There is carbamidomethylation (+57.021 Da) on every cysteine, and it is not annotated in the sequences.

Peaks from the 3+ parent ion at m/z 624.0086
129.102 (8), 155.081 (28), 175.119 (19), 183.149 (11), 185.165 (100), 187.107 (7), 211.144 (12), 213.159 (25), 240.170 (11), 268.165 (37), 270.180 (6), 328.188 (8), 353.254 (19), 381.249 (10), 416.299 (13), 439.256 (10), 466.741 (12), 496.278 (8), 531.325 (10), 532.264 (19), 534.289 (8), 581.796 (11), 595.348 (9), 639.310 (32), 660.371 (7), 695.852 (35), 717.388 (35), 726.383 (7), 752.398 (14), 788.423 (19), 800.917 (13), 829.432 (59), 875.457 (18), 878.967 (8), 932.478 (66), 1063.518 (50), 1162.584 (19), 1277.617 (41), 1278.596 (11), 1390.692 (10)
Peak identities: y1 +R (175.119); y3 +LK (416.299); y4 +D (531.325); y5 +E (660.371); y6 +G (717.388); y7 +A (788.423); y8 +S (875.457); y9 +G (932.478); y9++ (466.741); y10 +M (1063.518); y10++ (532.264); y11 +V (1162.584); y11++ (581.796); y12 +D (1277.617); y12++ (639.310); y13 +I (1390.692); y13++ (695.852); y14++ +L (752.398); y15++ +P (800.917); y16++ +G (829.432); y17++ +V (878.967); b2 +LV (213.159); b3 +G (270.180); a2 (185.165); GP internal (155.081); PL-CO internal (183.149); PL internal (211.144); GPL internal (268.165); IDV internal (328.188); GPLI internal (381.249); PLID internal (439.256)
Rank 1: LVGPLIDVMGSAGEDLKR
Certainty: 99%
Elemental formula: C81H140N22O26S; Theoretical neutral mass: 1869.0030 Da; Error: +0.5 ppm; Intensity explained: 90%; Bonds covered: 16 of 17; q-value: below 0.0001; Protein's organism: Escherichia coli; Neutral mass: 1869.004 Da; Residues whose order the peaks leave open: L16-K17

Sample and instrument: The study covers Escherichia coli and Bacillus subtilis subsp. subtilis 6051-HGW. Recorded for this sample: strain: K12; material: cells; medium: M9 minimal medium with glucose; treatment: glucose-2-13C labeling; dose: 0% 13C2 glucose (natural abundance). Enzymatic digestion was performed using trypsin. How were the spectra acquired? On Q Exactive Plus, using HCD.